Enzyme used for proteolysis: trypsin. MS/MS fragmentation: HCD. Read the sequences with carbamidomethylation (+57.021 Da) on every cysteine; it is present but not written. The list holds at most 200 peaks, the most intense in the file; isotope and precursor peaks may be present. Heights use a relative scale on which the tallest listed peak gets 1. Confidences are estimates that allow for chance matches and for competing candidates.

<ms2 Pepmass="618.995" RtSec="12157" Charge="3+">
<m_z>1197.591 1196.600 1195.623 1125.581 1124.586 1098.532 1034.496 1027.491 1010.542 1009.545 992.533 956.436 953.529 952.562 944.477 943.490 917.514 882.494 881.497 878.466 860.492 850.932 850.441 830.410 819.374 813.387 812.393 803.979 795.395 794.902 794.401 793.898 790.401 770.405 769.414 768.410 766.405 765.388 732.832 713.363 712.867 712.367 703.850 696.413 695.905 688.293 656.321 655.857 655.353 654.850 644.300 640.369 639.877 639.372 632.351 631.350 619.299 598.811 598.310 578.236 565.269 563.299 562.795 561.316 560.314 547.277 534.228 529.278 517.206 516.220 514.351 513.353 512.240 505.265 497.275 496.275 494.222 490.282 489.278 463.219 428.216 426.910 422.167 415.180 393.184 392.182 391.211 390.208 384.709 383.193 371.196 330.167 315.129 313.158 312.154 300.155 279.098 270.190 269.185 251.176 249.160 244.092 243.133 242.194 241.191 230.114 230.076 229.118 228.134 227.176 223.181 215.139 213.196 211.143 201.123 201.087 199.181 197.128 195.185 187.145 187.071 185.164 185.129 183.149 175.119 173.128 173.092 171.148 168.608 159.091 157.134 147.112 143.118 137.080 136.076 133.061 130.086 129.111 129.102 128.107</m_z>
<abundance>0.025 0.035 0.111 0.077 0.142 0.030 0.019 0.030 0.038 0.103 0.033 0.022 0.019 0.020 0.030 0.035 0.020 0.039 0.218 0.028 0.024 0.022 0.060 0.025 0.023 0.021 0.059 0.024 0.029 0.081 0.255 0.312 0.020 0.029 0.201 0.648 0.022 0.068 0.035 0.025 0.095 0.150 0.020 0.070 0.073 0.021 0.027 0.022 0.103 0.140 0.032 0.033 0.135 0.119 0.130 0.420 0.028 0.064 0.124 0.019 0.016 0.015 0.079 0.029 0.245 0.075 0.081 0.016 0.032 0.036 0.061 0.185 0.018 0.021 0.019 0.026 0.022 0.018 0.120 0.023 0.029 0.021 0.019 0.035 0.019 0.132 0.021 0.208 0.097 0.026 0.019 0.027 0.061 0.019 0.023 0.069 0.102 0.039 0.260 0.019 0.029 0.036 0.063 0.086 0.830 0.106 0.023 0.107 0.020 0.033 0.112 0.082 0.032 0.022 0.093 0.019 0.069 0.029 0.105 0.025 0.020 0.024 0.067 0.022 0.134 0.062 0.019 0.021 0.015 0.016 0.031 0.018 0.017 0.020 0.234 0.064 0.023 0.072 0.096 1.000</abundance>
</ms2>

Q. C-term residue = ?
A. That is arginine (R).

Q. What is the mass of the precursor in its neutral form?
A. A neutral mass of 1853.963 Da follows from (m/z − 1.00728) × 3.

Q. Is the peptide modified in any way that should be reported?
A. Yes; acetylation on the N-terminus.

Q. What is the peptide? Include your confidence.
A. (ac)-LLYDLADQLHAAVGASR
Estimated probability: 99%

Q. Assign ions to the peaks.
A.
128.107 → a1
129.111 → a1 iso1
136.076 → imm(Y)
137.080 → imm(Y) iso1
157.134 → int LA-CO
175.119 → y1
185.129 → int LA
187.071 → int AD
201.123 → int DL-CO
228.134 → int AVG
229.118 → int DL
241.191 → a2
242.194 → a2 iso1
244.092 → int DQ
251.176 → b2-H2O
269.185 → b2
270.190 → b2 iso1
279.098 → int YD
300.155 → int DLA
315.129 → int ADQ
384.709 → y8(2+)
390.208 → y4
391.211 → y4 iso1
392.182 → int LYD
393.184 → int LYD iso1
415.180 → int DLAD
428.216 → int LADQ
463.219 → int YDLA
489.278 → y5
490.282 → y5 iso1
496.275 → y10-H2O(2+)
505.265 → int LYDL
547.277 → b4
560.314 → y6
561.316 → y6 iso1
562.795 → y11(2+)
563.299 → y11(2+) iso1
598.310 → y12(2+)
598.811 → y12(2+) iso1
631.350 → y7
632.351 → y7 iso1
654.850 → y13(2+)
655.353 → y13(2+) iso1
655.857 → y13(2+) iso2
703.850 → y14-NH3(2+)
712.367 → y14(2+)
712.867 → y14(2+) iso1
713.363 → y14(2+) iso2
768.410 → y8
769.414 → y8 iso1
793.898 → y15(2+)
794.401 → y15(2+) iso1
794.902 → y15(2+) iso2
850.441 → y16(2+)
881.497 → y9
882.494 → y9 iso1
992.533 → y10-NH3
1009.545 → y10
1010.542 → y10 iso1
1124.586 → y11
1125.581 → y11 iso1
1195.623 → y12

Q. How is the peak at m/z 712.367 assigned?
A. For m/z 712.367, the assignment is y14(2+): the last 14 residues (DLADQLHAAVGASR), charge 2+.

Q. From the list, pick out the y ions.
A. y1, y4, y5, y6, y7, y8, y9, y10, y11, y12, y13, y14, y15 and y16.

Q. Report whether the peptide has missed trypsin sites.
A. No missed sites.

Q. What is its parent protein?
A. Electron transfer flavoprotein subunit alpha, mitochondrial (ETFA, P13804), residues 233 to 249.